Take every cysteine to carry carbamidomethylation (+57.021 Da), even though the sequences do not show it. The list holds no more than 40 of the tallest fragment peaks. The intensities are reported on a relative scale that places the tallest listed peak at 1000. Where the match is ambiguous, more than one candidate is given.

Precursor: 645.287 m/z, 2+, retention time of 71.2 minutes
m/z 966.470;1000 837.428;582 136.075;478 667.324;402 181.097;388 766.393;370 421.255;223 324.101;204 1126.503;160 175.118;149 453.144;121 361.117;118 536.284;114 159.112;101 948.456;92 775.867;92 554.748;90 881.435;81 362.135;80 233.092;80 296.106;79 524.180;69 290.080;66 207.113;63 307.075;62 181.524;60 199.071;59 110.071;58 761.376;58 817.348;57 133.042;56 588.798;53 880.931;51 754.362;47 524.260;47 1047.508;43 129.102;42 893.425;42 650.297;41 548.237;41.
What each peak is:
m/z 175.118: y(1) +R
m/z 421.255: y(3) +FV
m/z 536.284: y(4) +D
m/z 667.324: y(5) +M
m/z 766.393: y(6) +V
m/z 837.428: y(7) +A
m/z 966.470: y(8) +E
m/z 1126.503: y(9) +C
m/z 324.101: b(2) +YC
m/z 453.144: b(3) +E
m/z 524.180: b(4) +A
m/z 650.297: y(5)-NH3
m/z 948.456: y(8)-H2O
m/z 554.748: y(9)-H2O++
m/z 296.106: a(2)
m/z 290.080: int CE
m/z 361.117: int CEA
m/z 133.042: C(cam) immonium
m/z 136.075: Y immonium
Peptide matches:
- YCEAVMDFVR, probability 99%
Modifications: only the fixed ones; Cleavages seen: 8 of 9; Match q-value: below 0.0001; Precursor neutral mass: 1288.559 Da

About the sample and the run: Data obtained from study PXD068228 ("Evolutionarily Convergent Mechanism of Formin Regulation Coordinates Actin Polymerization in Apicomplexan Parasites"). The sample is from Toxoplasma gondii ME49. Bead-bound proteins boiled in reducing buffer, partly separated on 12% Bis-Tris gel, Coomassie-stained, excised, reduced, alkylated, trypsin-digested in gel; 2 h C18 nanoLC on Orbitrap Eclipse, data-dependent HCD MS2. The sample: strain: ME49; extract: in-gel tryptic digest. enzyme=trypsin. Measured on Orbitrap Eclipse.